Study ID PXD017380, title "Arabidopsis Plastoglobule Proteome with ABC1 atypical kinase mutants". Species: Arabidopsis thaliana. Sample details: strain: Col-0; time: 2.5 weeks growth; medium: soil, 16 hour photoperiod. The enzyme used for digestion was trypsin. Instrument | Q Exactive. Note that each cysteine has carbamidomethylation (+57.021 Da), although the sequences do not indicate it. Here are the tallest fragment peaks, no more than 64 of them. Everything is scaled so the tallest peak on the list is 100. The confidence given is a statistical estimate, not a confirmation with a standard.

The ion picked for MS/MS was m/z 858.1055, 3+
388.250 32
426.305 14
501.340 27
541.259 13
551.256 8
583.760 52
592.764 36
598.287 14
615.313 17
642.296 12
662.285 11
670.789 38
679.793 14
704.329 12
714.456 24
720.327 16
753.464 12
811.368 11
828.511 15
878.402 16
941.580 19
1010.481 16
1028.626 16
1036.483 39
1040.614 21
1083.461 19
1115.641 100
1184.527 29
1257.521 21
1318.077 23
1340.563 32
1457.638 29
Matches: {"SSPDAEKYYSETVSSLNNVLAKLG": "fairly confident"}
Mods: none | Error: +9.4 ppm | Intensity explained: 59% | Backbone bonds with an ion: 9 of 23 | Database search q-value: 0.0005 | Precursor neutral mass: 2571.295 Da | Order taken from the database: S1-Y8, Y9-E11, L16-N17, N18-V19, A21-G24
Fragment annotation: [(1115.641, "y11"), (1036.483, "b19++"), (670.789, "b12-H2O++"), (388.250, "y4"), (1340.563, "b12-H2O"), (1457.638, "b13"), (501.340, "y5"), (714.456, "y7"), (1257.521, "b11"), (941.580, "y9"), (878.402, "b8"), (720.327, "b13-H2O++"), (1028.626, "y10"), (679.793, "b12++"), (541.259, "int(PDAEK)"), (704.329, "int(PDAEKY)")]